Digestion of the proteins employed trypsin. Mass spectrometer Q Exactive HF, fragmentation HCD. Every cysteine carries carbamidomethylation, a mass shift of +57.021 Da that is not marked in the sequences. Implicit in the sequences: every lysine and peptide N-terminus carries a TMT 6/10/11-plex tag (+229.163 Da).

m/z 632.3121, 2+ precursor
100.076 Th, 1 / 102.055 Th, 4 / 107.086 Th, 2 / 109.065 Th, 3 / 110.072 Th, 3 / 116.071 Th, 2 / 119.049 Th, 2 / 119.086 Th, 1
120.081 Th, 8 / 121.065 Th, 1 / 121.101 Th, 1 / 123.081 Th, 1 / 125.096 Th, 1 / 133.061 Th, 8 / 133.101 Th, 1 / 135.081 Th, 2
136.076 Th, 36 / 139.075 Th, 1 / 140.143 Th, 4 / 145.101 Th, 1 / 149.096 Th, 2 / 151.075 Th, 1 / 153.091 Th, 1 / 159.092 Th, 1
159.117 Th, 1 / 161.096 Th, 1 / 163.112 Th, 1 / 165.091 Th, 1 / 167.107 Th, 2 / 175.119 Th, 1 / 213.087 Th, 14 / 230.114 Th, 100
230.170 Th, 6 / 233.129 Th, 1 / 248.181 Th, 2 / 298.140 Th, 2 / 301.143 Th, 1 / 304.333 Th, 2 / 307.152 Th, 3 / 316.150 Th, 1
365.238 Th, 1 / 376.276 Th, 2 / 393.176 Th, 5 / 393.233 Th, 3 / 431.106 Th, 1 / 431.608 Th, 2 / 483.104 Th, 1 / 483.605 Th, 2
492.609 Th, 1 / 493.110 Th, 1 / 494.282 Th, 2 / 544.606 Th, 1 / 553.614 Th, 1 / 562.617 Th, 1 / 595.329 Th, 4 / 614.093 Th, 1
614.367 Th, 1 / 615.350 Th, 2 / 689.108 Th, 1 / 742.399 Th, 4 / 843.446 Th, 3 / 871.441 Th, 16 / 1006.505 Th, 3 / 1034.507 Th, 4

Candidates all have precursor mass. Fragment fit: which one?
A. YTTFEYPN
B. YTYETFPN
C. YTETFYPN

The answer is A. The b and y ion matches total 9 for A, 5 for B and 7 for C.

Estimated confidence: 99%
Peak identities:
imm E	102.06
imm F	120.08
y1	133.06
imm Y	136.08
y2-NH3	213.09
y2	230.11
intact tag	230.17
a1	365.24
y3	393.18
b1	393.23
b2	494.28
b3	595.33
b4	742.40
a5	843.45
b5	871.44
a6	1006.51
b6	1034.51